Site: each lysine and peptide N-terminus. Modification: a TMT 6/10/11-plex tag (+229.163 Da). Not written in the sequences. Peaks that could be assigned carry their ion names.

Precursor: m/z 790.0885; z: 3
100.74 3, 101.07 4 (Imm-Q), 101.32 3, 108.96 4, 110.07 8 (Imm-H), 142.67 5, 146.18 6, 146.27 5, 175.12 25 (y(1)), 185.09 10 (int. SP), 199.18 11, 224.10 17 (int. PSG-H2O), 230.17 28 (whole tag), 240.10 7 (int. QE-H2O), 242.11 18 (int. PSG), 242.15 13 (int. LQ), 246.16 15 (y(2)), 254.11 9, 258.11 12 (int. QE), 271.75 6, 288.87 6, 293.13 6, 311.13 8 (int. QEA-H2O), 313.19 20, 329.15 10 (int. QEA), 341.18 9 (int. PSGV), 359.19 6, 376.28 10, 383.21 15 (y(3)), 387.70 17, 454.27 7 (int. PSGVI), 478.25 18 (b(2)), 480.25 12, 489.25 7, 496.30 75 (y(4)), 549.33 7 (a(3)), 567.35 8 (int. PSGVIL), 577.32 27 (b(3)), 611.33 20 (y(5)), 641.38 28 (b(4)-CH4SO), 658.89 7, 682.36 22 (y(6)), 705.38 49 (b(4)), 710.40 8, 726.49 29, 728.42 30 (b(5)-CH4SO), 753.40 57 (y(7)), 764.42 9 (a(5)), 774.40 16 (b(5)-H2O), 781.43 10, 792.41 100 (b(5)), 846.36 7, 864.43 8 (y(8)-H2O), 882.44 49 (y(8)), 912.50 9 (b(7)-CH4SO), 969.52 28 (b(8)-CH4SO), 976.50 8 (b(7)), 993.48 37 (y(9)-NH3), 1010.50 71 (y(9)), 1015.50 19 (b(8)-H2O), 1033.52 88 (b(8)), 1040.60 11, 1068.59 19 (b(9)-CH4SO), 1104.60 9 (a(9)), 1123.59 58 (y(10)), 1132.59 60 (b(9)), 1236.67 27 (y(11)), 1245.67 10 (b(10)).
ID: TM[+15.9949]VQSPSGVILQEAADLHAR (99%)
PTMs: oxidation on M2
Chemical formula: C98[13C]4H171N28[15N]O33S
Share of listed intensity explained: 85%
Bonds covered: 17 of 19
Taxon: Canis lupus
Precursor neutral mass: 2367.244 Da

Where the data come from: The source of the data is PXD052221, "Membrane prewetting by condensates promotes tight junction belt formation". Origin (species): Canis lupus familiaris. Enzyme: trypsin. Data were collected on Orbitrap Fusion Lumos.